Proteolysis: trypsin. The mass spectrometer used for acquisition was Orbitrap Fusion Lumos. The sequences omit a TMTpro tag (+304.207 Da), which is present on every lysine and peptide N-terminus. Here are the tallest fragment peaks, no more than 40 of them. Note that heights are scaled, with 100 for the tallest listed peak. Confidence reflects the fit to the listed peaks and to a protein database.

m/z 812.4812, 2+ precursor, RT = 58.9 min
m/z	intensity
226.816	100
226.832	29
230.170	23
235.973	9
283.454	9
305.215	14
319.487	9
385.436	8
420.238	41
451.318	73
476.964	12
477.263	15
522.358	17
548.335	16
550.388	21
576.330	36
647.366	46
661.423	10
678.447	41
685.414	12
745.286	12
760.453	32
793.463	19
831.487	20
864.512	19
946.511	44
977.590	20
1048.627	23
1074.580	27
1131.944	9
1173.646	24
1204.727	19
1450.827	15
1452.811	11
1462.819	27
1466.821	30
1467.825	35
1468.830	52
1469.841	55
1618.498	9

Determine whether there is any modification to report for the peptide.
None to report.

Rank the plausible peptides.
DGVALADQVK
Conf.: confident
Other candidates: none

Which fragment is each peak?
tag ion: 305.215
b1: 420.238
y1: 451.318
b2: 477.263
a3: 548.335
y2: 550.388
b3: 576.330
b4: 647.366
y3-NH3: 661.423
y3: 678.447
b5: 760.453
y4: 793.463
b6: 831.487
y5: 864.512
b7: 946.511
y6: 977.590
y7: 1048.627
b8: 1074.580
b9: 1173.646
y9: 1204.727

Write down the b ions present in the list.
b1, b2, b3, b4, b5, b6, b7, b8 and b9.